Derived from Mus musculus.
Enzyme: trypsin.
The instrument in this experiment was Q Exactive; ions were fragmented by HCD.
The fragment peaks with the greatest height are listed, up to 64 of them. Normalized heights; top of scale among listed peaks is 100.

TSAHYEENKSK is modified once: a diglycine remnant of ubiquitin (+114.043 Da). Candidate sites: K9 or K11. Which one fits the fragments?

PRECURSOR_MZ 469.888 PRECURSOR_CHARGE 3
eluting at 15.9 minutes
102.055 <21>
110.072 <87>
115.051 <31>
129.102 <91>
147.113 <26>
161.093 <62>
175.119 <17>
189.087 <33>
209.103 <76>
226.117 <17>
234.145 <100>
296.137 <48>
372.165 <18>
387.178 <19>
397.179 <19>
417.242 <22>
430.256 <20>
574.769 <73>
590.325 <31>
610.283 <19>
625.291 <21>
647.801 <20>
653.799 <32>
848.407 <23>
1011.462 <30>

The peptide is TSAHYEENK(+114.04)SK; the site is K9. A modification at K9 accounts for y1 at 147.113 and y2 at 234.145, whereas one at K11 does not.

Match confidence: 99%
Peak assignments:
102.055 immonium E
110.072 immonium H
129.102 y1-H2O
147.113 y1
161.093 a2
189.087 b2
209.103 int(AH)
234.145 y2
296.137 int(SAH)
372.165 int(AHY)
397.179 b4
574.769 y8(2+)
590.325 y4
610.283 y9(2+)
653.799 y10(2+)
848.407 y6
1011.462 y7